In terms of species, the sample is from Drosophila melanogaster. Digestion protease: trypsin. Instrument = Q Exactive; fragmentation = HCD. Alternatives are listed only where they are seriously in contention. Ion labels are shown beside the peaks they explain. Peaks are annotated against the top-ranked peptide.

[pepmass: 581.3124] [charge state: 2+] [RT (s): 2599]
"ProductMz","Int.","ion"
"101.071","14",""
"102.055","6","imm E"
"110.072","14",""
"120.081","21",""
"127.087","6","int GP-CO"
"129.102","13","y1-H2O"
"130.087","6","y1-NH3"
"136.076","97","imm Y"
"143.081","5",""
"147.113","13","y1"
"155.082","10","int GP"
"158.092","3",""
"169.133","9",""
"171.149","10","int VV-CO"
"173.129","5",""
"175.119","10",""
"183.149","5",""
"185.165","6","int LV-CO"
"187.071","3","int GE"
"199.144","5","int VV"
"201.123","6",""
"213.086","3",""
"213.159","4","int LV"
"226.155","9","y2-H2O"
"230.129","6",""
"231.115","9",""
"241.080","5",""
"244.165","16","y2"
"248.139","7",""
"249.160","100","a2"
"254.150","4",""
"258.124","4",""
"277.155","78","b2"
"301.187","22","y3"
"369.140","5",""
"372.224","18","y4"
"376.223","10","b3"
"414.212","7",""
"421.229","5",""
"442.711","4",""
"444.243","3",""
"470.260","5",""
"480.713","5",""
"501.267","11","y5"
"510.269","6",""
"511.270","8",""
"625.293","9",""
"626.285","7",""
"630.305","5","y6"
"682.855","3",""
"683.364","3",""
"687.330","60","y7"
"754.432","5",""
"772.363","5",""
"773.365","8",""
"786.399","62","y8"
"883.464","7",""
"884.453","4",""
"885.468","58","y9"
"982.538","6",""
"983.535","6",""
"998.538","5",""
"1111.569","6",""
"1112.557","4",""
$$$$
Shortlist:
1. YLVVGEEAGPK (prob. 99%)
Molecular formula: C53H84N12O17; Monoisotopic mass: 1160.6077 Da; Mass error: +2.2 ppm; Share of listed intensity explained: 71%; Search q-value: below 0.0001; Protein: Replication factor C subunit 1 (Gnf1, P35600); Residues: 277-287; Species: Drosophila melanogaster; Order taken from the database: Y1-L2